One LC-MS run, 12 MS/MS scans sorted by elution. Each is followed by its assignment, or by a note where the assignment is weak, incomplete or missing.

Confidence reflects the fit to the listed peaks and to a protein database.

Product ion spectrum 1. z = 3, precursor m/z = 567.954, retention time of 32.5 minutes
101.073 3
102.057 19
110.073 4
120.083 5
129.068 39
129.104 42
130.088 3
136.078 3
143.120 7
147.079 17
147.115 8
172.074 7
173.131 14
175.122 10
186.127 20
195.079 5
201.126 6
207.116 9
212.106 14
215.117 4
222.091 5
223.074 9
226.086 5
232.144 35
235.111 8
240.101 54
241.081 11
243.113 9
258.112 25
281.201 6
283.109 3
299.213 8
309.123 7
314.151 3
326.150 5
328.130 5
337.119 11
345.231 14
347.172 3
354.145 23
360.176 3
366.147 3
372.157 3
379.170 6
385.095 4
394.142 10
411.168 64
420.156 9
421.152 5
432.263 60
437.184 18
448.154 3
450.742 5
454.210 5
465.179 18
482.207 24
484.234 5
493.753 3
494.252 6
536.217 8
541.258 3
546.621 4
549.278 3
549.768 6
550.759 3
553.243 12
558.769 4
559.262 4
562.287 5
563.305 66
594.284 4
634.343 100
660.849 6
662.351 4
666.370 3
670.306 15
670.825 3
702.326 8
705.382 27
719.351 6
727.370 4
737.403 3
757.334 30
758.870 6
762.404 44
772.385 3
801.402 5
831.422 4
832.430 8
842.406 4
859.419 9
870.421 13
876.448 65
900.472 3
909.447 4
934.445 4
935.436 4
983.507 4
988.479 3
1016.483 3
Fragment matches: 232.14 = y2; 757.33 = y7; 186.13 = b2; 102.06 = imm E; 670.31 = y6; 870.42 = y8; 175.12 = y1; 702.33 = y13++; 832.43 = b8; 299.21 = b3; 379.17 = y7++; 281.20 = b3-H2O; 758.87 = y14++; 719.35 = b7; 484.23 = y4; 562.29 = y11-CH4SO++; 215.12 = y2-NH3; 594.28 = y11++; 983.51 = y9; 546.62 = precursor-CH4SO+++; 110.07 = imm H; 360.18 = b7++; 347.17 = y3
Sequence: GKLSEGM[Oxidation]ILSGEHDGR 90%
Molecular formula: C69H116N22O26S
Theoretical neutral mass: 1700.8152 Da
Precursor neutral mass: 1700.840 Da
Another precursor seems to contribute: EQNGAAMSLGR, charge 2, m/z 567.28; its peaks: 258.11 = b2; 345.23 = y3; 372.16 = b3; 432.26 = y4; 563.31 = y5; 634.34 = y6; 705.38 = y7; 762.40 = y8; 876.45 = y9

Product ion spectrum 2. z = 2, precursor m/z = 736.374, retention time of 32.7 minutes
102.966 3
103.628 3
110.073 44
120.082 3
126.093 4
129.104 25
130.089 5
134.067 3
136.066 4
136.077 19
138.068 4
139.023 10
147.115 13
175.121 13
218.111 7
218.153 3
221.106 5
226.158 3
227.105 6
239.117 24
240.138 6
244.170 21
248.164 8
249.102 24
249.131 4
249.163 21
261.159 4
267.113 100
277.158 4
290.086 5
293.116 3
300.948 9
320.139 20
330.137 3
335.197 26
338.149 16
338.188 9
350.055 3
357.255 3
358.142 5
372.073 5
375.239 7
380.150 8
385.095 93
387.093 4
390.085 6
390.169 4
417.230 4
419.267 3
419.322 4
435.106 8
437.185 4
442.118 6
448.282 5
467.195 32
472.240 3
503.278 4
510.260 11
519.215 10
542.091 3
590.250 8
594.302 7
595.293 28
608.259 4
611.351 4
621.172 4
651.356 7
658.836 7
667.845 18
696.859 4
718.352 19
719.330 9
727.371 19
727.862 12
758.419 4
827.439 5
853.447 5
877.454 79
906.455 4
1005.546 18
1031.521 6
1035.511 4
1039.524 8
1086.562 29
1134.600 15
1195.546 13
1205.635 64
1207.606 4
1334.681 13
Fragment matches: 267.11 = b2; 877.45 = y7; 1205.64 = y10; 110.07 = imm H; 467.20 = b4; 595.29 = b5; 239.12 = a2; 249.10 = b2-H2O; 320.14 = b3-H2O; 727.37 = precursor-H2O++; 1005.55 = y8; 667.85 = y11++; 338.15 = b3; 1134.60 = y9; 1334.68 = y11; 175.12 = y1; 727.86 = precursor-NH3++; 658.84 = y11-H2O++; 651.36 = y5; 375.24 = y3; 227.11 = PE internal; 503.28 = y8++; 226.16 = KP internal; 330.14 = EAE internal; 120.08 = imm F
Sequence: HEAEKPEFEISR 99%
Molecular formula: C64H98N18O22
Theoretical neutral mass: 1470.7103 Da
Precursor neutral mass: 1470.733 Da

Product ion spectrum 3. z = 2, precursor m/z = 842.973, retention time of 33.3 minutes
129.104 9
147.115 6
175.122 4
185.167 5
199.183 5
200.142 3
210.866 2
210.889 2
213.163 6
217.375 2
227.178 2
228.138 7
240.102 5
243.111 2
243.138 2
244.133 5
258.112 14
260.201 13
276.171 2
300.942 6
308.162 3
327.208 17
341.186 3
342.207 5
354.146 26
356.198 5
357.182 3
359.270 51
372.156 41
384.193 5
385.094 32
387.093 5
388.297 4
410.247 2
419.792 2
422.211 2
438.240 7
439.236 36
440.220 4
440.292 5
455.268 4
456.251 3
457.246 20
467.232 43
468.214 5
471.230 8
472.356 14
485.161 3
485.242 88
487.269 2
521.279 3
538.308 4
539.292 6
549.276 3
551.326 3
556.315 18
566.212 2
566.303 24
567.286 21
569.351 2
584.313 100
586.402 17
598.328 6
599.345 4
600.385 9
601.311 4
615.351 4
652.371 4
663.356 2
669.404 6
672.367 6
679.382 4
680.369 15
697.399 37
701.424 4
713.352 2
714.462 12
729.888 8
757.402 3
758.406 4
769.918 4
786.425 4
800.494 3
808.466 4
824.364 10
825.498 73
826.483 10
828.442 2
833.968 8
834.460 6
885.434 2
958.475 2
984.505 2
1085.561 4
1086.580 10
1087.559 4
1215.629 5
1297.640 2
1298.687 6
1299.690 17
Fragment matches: 260.20 = y2; 1086.58 = y10; 129.10 = y1-H2O; 600.39 = y5; 729.89 = y13++; 833.97 = precursor-H2O++; 672.37 = y12++; 834.46 = precursor-NH3++; 147.12 = y1; 199.18 = a2; 1215.63 = y11; 342.21 = b3; 1085.56 = b10; 786.43 = y14++; 599.35 = b5; 388.30 = y3; 769.92 = b14++; 701.42 = y6; 800.49 = y7; 663.36 = y12-H2O++; 885.43 = b8; 1297.64 = b12; 984.51 = b9; 227.18 = b2
Sequence: ILDKEGNDVTPDKLK 90%
Molecular formula: C73H125N19O26
Theoretical neutral mass: 1683.9043 Da
Precursor neutral mass: 1683.931 Da

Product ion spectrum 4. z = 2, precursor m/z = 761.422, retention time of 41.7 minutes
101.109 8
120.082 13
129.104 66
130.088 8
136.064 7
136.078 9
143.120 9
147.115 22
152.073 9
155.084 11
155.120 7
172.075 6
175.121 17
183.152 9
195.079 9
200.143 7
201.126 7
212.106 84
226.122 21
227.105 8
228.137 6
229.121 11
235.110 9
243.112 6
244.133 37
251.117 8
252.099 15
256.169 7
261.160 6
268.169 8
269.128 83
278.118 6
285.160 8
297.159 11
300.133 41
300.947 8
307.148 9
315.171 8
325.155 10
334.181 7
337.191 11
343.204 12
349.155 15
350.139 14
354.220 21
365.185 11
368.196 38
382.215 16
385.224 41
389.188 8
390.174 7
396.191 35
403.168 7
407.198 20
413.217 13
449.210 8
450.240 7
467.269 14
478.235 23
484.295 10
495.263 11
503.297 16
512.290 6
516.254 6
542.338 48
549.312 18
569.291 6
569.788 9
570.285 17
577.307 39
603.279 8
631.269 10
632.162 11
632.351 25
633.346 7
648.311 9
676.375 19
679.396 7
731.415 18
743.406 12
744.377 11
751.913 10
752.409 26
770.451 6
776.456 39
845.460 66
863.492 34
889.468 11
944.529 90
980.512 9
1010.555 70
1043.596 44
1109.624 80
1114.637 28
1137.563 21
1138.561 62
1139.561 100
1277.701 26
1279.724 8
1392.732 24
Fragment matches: 1109.62 = y10; 1010.56 = y9; 845.46 = y8-H2O; 129.10 = y1-H2O; 542.34 = y5; 385.22 = a5; 300.13 = b4; 776.46 = y7; 396.19 = b5-NH3; 863.49 = y8; 752.41 = precursor-H2O++; 147.12 = y1; 413.22 = b5; 120.08 = imm F; 495.26 = b6-NH3; 484.30 = a6; 980.51 = b10; 130.09 = y1-NH3; 101.11 = imm K; 1279.72 = y12; 285.16 = NGI internal; 334.18 = VFS internal; 679.40 = y6; 512.29 = b6; 243.11 = b3
Sequence: AGNGIVFSPHPNALK 98%
Molecular formula: C69H108N20O19
Theoretical neutral mass: 1520.8100 Da
Precursor neutral mass: 1520.829 Da
Another precursor seems to contribute: KDYAVVNVETLNR, charge 2, m/z 760.91; its peaks: 175.12 = y1; 244.13 = b2; 407.20 = b3; 478.24 = b4; 503.30 = y4; 577.31 = b5; 676.38 = b6; 731.42 = y6; 944.53 = y8; 1043.60 = y9; 1114.64 = y10; 1277.70 = y11; 1392.73 = y12

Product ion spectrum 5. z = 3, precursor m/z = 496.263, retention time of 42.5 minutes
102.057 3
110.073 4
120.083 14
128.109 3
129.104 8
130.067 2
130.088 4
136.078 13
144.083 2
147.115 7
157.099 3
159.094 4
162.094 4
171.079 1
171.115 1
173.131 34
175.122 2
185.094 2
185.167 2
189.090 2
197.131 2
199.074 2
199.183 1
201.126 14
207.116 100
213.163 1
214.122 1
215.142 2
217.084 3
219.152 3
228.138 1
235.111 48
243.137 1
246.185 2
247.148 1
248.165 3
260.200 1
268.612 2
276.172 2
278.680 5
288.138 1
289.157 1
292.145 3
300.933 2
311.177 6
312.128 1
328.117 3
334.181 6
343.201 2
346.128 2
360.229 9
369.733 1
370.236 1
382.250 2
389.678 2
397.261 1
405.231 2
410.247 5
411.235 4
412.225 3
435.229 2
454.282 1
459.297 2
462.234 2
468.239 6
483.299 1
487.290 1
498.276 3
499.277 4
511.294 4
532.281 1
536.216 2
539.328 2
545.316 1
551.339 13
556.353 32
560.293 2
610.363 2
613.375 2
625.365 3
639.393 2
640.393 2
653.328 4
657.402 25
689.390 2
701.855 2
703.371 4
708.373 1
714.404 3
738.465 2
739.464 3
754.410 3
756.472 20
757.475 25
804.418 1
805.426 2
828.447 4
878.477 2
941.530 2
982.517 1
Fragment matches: 173.13 = a2; 201.13 = b2; 136.08 = imm Y; 551.34 = y5; 129.10 = y1-H2O; 147.12 = y1; 130.09 = y1-NH3; 110.07 = imm H; 828.45 = y7; 714.40 = y6; 102.06 = imm E; 276.17 = y5++; 941.53 = y8; 397.26 = y3; 454.28 = y4; 260.20 = y2
Sequence: SIESELNYPGHIK 99%
Molecular formula: C66H103N17O22
Theoretical neutral mass: 1485.7464 Da
Precursor neutral mass: 1485.767 Da
Another precursor seems to contribute: SFVTPVNVK, charge 2, m/z 495.79; its peaks: 235.11 = b2; 246.19 = y2; 334.18 = b3; 360.23 = y3; 435.23 = b4; 459.30 = y4; 532.28 = b5; 556.35 = y5; 657.40 = y6; 756.47 = y7

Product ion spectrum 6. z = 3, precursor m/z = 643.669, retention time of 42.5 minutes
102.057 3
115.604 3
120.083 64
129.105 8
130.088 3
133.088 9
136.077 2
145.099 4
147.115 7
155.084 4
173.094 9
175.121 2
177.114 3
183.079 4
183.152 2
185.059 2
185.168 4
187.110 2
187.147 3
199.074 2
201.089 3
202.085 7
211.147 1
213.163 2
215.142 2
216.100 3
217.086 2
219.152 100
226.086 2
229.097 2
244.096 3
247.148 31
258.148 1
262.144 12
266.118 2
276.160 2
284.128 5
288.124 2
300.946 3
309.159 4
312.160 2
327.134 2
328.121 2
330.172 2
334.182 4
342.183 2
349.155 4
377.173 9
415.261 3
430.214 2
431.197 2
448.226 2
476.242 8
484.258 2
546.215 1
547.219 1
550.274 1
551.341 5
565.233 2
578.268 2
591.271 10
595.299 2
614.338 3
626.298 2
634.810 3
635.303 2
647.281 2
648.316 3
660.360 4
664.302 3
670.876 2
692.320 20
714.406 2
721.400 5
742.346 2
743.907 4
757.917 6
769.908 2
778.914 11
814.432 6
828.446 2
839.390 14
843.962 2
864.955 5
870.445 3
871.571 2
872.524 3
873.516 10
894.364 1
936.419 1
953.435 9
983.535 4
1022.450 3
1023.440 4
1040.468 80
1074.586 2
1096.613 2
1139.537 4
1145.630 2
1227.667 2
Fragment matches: 778.91 = y13++; 173.09 = a2; 129.11 = y1-H2O; 147.12 = y1; 814.43 = y14++; 284.13 = b3-H2O; 721.40 = y12++; 864.96 = y15++; 183.08 = b2-H2O; 983.54 = y8; 614.34 = y10++; 870.45 = y7; 102.06 = a1; 201.09 = b2; 130.09 = y1-NH3; 742.35 = y6; 769.91 = y13-H2O++; 670.88 = y11++; 1096.61 = y9; 276.16 = y2; 484.26 = y4; 1227.67 = y10; 330.17 = y3-NH3; 258.15 = y2-H2O
Sequence: EATADTLMILKEEHAEK 90%
Molecular formula: C82H137N21O30S
Theoretical neutral mass: 1927.9561 Da
Precursor neutral mass: 1927.985 Da
Another precursor seems to contribute: FVSNFTDVDDK, charge 2, m/z 643.81; its peaks: 247.15 = b2; 262.14 = y2; 334.18 = b3; 377.17 = y3; 448.23 = b4; 476.24 = y4; 591.27 = y5; 595.30 = b5; 692.32 = y6; 839.39 = y7; 953.44 = y8; 1040.47 = y9; 1139.54 = y10

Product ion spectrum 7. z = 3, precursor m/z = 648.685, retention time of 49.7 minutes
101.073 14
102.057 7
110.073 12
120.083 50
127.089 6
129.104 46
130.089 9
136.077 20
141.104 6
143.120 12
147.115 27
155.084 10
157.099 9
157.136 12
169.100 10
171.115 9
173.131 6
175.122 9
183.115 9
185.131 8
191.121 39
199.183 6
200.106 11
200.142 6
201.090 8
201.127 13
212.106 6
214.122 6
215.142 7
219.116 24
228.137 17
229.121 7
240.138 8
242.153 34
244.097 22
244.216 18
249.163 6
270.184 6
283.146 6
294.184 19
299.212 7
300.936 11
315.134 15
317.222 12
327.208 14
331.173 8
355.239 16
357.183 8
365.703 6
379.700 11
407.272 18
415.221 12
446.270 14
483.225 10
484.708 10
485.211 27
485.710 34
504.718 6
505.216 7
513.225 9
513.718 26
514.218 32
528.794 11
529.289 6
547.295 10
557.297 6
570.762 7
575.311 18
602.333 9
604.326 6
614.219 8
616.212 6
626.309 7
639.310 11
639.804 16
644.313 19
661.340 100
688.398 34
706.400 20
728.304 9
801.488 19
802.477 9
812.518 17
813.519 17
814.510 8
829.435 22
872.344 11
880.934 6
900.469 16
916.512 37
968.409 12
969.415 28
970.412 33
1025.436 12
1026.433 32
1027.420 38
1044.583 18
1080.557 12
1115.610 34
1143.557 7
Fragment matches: 661.34 = b6; 120.08 = imm F; 129.10 = y1-H2O; 916.51 = y8; 688.40 = y6; 1115.61 = y10; 147.12 = y1; 829.44 = b8; 801.49 = y7; 644.31 = b6-NH3; 575.31 = y5; 900.47 = b9; 315.13 = AEN internal; 101.07 = imm Q; 446.27 = y4; 317.22 = y3; 415.22 = b8++; 379.70 = b7++; 483.23 = PAAQD internal; 547.30 = b5; 130.09 = y1-NH3; 183.12 = b2-NH3; 357.18 = QDL internal; 331.17 = b6++; 240.14 = PAA internal; 299.21 = y3-H2O; 102.06 = imm E; 1143.56 = b11; 283.15 = NPA internal; 529.29 = b5-H2O; 557.30 = y5-H2O; 200.14 = b2
Sequence: KAFAENPAAQDLLEEGIK 99%
Molecular formula: C86H138N22O29
Theoretical neutral mass: 1943.0000 Da
Precursor neutral mass: 1943.033 Da

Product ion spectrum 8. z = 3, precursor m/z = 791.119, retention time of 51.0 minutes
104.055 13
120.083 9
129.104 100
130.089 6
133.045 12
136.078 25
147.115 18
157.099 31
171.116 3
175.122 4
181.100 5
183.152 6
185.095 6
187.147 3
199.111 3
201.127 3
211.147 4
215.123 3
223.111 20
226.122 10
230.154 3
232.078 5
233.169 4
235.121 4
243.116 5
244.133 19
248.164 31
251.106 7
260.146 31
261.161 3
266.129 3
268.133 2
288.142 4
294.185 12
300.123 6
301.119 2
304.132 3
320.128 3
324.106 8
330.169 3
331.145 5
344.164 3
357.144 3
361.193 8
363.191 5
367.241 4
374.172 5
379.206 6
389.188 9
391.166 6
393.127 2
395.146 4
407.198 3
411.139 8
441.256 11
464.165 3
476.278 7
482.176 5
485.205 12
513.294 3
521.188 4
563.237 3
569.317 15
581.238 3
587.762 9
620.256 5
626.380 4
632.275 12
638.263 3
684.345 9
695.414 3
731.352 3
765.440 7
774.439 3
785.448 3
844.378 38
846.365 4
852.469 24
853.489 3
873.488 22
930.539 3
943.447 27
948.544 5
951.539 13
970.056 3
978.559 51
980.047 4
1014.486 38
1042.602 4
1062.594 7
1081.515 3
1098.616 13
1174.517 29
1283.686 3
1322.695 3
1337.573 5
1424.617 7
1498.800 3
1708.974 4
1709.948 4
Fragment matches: 129.10 = a2; 978.56 = y17++; 157.10 = b2; 248.16 = y2; 260.15 = a3; 136.08 = imm Y; 873.49 = y15++; 147.12 = y1; 104.06 = imm M; 476.28 = y4; 1062.59 = b19++; 130.09 = y1-NH3; 948.54 = b17++; 363.19 = y3; 288.14 = b3; 1042.60 = y18++; 626.38 = b6; 330.17 = IDT internal; 513.29 = b5; 230.15 = y2-H2O; 774.44 = y13++; 785.45 = precursor-NH3+++
Sequence: GVMKPIPTLYRPLQSVDIDTK 99%
Molecular formula: C107H179N27O31S
Theoretical neutral mass: 2370.2981 Da
Precursor neutral mass: 2370.335 Da
Another precursor seems to contribute: GVSYC[Carbamidomethyl]AVC[Carbamidomethyl]DGAFFK, charge 2, m/z 790.86; its peaks: 244.13 = b3; 294.19 = y2; 407.20 = b4; 441.26 = y3; 569.32 = y5; 684.35 = y6; 844.38 = y7; 943.45 = y8; 1014.49 = y9; 1174.52 = y10; 1424.62 = y12

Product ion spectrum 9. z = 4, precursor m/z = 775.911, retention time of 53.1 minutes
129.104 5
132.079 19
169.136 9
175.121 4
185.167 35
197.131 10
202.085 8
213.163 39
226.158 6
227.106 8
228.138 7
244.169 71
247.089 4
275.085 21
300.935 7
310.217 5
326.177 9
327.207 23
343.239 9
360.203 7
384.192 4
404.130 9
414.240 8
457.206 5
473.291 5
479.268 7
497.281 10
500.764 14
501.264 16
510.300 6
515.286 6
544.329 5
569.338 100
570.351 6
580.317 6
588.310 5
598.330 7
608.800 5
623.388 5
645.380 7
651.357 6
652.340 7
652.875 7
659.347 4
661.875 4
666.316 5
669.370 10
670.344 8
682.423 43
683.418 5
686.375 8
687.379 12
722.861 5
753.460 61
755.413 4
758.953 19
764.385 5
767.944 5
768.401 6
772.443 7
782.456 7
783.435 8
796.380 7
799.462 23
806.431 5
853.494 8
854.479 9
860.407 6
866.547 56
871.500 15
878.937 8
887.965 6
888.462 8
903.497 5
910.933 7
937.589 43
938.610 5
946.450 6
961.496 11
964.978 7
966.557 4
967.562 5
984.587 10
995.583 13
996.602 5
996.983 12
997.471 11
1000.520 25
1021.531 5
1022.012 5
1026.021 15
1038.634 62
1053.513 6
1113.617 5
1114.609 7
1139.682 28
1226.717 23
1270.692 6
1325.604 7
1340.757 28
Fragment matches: 799.46 = b7; 995.58 = b9; 996.98 = y17++; 854.48 = y7; 878.94 = y15-CH4SO++; 686.38 = b6; 910.93 = y15++; 796.38 = y13++; 964.98 = y17-CH4SO++; 946.45 = y16++; 1053.51 = y18++; 860.41 = y14++; 722.86 = y12++; 666.32 = y11++; 608.80 = y10++; 175.12 = y1
Sequence: KC[Carbamidomethyl]NLLGLPVITATQM[Oxidation]LDSM[Oxidation]QNNPRPTR 90%
Molecular formula: C129H222N40O42S3
Theoretical neutral mass: 3099.5627 Da
Precursor neutral mass: 3099.615 Da

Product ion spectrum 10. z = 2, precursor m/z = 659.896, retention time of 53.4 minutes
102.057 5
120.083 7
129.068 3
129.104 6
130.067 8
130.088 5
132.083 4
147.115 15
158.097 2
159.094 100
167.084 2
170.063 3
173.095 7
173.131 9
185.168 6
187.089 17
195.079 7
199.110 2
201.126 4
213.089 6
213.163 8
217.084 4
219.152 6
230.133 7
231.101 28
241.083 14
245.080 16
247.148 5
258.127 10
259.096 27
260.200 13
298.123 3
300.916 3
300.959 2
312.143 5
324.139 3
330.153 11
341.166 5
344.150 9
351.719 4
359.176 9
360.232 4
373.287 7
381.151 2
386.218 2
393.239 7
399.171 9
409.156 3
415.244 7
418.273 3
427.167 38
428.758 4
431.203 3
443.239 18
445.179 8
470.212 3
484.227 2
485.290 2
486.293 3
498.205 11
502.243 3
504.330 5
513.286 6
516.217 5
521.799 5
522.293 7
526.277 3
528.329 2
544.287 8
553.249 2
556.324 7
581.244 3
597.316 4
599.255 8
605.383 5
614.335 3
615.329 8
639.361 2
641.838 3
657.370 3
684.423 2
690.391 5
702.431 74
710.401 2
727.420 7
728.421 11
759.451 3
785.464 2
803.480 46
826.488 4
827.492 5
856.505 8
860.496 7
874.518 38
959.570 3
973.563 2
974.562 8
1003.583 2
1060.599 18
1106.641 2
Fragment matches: 803.48 = y9; 874.52 = b9; 147.12 = y1; 213.16 = b2; 856.51 = b9-H2O; 393.24 = y9-H2O++; 860.50 = y10; 120.08 = imm F; 185.17 = a2; 129.10 = y1-H2O; 130.09 = y1-NH3; 690.39 = y8; 360.23 = b3; 959.57 = y11; 1106.64 = y12; 785.46 = y9-H2O
Sequence: IVFVGIGTSGAIGK 90%
Molecular formula: C61H103N15O17
Theoretical neutral mass: 1317.7656 Da
Precursor neutral mass: 1317.777 Da
Another precursor seems to contribute: EEWATPTMIIK, charge 2, m/z 659.85; its peaks: 259.10 = b2; 260.20 = y2; 373.29 = y3; 445.18 = b3; 504.33 = y4; 516.22 = b4; 605.38 = y5; 702.43 = y6; 1060.60 = y9

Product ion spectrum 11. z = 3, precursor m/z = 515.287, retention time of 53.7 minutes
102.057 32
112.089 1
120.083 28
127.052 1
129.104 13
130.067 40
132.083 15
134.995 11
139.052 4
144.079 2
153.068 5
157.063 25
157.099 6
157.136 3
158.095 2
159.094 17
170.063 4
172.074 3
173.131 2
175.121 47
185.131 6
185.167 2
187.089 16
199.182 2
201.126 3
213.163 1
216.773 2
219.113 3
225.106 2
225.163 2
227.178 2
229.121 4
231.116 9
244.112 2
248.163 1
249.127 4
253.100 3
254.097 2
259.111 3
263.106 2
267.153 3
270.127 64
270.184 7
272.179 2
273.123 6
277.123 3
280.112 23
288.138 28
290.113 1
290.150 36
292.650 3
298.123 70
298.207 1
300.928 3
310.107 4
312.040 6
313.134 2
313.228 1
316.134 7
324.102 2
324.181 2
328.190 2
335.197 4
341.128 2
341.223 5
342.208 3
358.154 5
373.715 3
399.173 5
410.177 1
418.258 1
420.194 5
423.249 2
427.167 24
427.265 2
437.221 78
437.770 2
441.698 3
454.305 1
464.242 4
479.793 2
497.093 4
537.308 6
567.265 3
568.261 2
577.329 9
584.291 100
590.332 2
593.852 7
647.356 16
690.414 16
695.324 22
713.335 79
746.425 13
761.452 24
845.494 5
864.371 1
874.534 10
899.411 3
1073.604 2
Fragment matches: 175.12 = y1; 102.06 = imm E; 159.09 = imm W; 647.36 = y6; 746.43 = y7; 593.85 = y11++; 537.31 = y10++; 845.49 = y8; 358.15 = b3; 373.72 = y7++; 172.07 = b2; 158.10 = y1-NH3; 324.18 = y6++; 1073.60 = y10; 423.25 = y8++; 479.79 = y9++; 341.13 = b3-NH3; 144.08 = a2; 590.33 = y5; 568.26 = b5-H2O; 112.09 = imm R-NH3
Sequence: NGWIDIVVGGETKR 90%
Molecular formula: C68H110N20O21
Theoretical neutral mass: 1542.8154 Da
Precursor neutral mass: 1542.839 Da
Another precursor seems to contribute: GVIALLESTK, charge 2, m/z 515.82; its peaks: 157.10 = b2; 248.16 = y2; 270.18 = b3; 335.20 = y3; 341.22 = b4; 454.31 = b5; 464.24 = y4; 577.33 = y5; 690.41 = y6; 761.45 = y7; 874.53 = y8

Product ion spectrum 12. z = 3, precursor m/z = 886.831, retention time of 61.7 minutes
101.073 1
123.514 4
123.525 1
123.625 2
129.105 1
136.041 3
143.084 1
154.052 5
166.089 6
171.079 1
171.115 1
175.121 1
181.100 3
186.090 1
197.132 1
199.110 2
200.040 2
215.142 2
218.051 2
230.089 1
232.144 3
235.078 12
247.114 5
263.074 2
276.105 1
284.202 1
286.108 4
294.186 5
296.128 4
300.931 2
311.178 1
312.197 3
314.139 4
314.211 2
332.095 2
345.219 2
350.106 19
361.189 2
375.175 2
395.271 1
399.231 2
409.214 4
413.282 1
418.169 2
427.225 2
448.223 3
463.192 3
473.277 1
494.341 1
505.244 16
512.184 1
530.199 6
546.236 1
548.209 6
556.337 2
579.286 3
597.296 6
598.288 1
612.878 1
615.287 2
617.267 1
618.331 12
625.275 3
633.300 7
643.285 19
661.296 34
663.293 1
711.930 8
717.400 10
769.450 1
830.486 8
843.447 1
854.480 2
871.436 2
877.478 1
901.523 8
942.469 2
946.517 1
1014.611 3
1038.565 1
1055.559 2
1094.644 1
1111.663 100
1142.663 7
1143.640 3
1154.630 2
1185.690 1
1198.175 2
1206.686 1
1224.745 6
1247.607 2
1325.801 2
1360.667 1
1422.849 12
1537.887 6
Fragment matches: 1142.66 = y21++; 247.11 = b2; 375.18 = b3; 345.22 = y3; 1198.18 = y22-NH3++; 1154.63 = b10-H2O; 399.23 = y4-NH3; 311.18 = b3-CH4SO; 1206.69 = y22++; 101.07 = imm Q; 129.11 = y1-H2O; 769.45 = y8-NH3; 473.28 = y5
Sequence: VM[Oxidation]QPFLQLAQSDKIAWTVLGAPTK 60%
Precursor neutral mass: 2657.471 Da
Another precursor seems to contribute: SM[Oxidation]DPTLPLALVIGSEGR, charge 2, m/z 886.48; its peaks: 175.12 = y1; 232.14 = y2; 235.08 = b2; 350.11 = b3; 361.19 = y3; 448.22 = y4; 505.24 = y5; 548.21 = b5; 618.33 = y6; 661.30 = b6; 717.40 = y7; 830.49 = y8; 871.44 = b8; 901.52 = y9; 942.47 = b9; 1014.61 = y10; 1055.56 = b10; 1111.66 = y11; 1224.75 = y12; 1325.80 = y13; 1422.85 = y14; 1537.89 = y15

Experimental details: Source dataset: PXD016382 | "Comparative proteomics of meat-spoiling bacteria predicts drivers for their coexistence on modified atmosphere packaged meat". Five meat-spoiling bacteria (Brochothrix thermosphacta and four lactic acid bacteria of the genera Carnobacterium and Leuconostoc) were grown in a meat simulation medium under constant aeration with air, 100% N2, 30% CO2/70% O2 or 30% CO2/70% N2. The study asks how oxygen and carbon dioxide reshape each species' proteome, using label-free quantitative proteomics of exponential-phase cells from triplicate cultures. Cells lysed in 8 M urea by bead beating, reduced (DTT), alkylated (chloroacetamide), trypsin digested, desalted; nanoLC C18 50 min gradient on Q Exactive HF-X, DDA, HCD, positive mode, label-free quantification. Sample conditions: material: bacterial cells; medium: meat simulation medium; time: exponential growth phase. Proteolytic enzyme: trypsin. Fragmentation by HCD; spectra measured on Q Exactive HF-X.